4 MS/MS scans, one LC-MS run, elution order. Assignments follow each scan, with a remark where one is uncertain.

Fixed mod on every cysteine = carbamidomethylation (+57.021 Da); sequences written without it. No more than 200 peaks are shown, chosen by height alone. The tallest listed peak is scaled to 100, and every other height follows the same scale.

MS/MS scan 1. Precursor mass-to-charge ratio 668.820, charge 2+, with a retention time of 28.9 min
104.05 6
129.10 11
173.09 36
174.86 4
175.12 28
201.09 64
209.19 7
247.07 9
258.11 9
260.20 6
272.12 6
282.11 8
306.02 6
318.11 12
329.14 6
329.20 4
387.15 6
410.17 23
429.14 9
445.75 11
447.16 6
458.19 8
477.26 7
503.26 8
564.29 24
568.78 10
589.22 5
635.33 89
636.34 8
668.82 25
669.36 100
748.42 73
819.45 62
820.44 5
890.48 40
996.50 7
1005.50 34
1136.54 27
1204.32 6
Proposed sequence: AEMDAAIASCK(+14.02)R
Confidence: probable, 90%
Ion assignments:
y5	635.33
y6	748.42
b2	201.09
y7	819.45
y8	890.48
a2	173.09
y9	1005.50
y1	175.12
y10	1136.54
precursor^2	668.82
y4	564.29
int MDA	318.11
y8^2	445.75
y10^2	568.78
b4-H2O	429.14
int DAA	258.11
int MD	247.07
y5 iso1	636.34
y9^2	503.26
y3	477.26
imm(M)	104.05
b4	447.16
b6	589.22

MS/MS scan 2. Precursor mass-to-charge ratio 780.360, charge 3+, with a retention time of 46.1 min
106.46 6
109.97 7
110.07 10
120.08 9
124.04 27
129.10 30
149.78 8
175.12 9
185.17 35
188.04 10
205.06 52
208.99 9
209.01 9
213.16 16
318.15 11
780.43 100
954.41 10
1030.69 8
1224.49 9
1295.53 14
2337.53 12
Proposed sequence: GM(+15.99)LLGVFDGHAGCACSQAVSER via the M+1 peak
Confidence: probable, 90%
Ion assignments:
b2	205.06
b3	318.15
y18^2	954.41
imm(H)	110.07
y1	175.12
imm(F)	120.08

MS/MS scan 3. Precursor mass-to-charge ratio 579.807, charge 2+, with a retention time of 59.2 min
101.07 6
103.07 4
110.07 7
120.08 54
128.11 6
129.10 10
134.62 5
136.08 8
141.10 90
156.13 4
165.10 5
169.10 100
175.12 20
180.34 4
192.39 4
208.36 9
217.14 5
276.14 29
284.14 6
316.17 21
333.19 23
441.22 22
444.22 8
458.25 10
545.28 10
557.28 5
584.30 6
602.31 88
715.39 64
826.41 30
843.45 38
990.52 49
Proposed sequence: (+26.02)-AAFQLGSPWR
Confidence: probable, 85%
Ion assignments:
b2	169.10
a2	141.10
y5	602.31
y6	715.39
imm(F)	120.08
y8	990.52
y7	843.45
int FQ	276.14
y3-NH3	441.22
b3	316.17
y1	175.12
y4	545.28
y3	458.25
b4	444.22
y5-H2O	584.30
int PW	284.14
imm(Q)	101.07

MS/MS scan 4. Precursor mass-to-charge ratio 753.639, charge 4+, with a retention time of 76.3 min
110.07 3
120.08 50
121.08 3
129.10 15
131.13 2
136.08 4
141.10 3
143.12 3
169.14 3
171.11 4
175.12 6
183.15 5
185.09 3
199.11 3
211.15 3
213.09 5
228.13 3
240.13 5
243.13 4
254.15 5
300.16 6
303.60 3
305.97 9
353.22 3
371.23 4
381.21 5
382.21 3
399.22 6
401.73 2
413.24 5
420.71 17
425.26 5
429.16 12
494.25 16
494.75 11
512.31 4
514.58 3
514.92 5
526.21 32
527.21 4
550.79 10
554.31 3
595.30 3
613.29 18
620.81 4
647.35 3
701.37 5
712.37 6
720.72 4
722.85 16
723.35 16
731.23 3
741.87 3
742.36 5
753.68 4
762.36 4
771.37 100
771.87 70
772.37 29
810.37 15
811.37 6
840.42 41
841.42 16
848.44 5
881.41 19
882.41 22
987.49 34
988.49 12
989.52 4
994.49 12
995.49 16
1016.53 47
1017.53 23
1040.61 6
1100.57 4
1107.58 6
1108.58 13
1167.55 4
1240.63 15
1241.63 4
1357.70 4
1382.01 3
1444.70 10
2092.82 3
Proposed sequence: (+42.01)-LRDADVQFLASVLPPDTDPAFFEHLR
Confidence: favoured, 80%
Ion assignments:
y13^2	771.37
y13^2 iso1	771.87
imm(F)	120.08
y8	1016.53
b7	840.42
b8	987.49
int PPDTD	526.21
y13^2 iso2	772.37
y8 iso1	1017.53
b5	613.29
b7^2	420.71
b8^2	494.25
y12^2	722.85
y12^2 iso1	723.35
b11-H2O	1240.63
b8 iso1	988.49
int PDTD	429.16
b8^2 iso1	494.75
b9^2	550.79
y12	1444.70
b6	712.37
y1	175.12
y3	425.26
int LP-CO	183.15
y5	701.37
y6	848.44
int PD	213.09
y13^3 iso1	514.92
y13-H2O^2	762.36
int PPDTD iso1	527.21
b9	1100.57
b12	1357.70
b11-H2O iso1	1241.63
int LASV	371.23
b11-H2O^2	620.81
imm(H)	110.07
int VQ	228.13
y4	554.31
y13^3	514.58
int PD-CO	185.09
imm(F) iso1	121.08
int LP	211.15

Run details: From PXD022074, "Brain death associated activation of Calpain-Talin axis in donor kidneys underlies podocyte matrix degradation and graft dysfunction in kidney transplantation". The analysed material came from Homo sapiens. Conditions of this sample: run type: fraction series; material: kidney cortex biopsy, pooled; fraction: gel slice 13. Enzymatic digestion was performed using trypsin. Measurements were performed with Q Exactive HF as the instrument.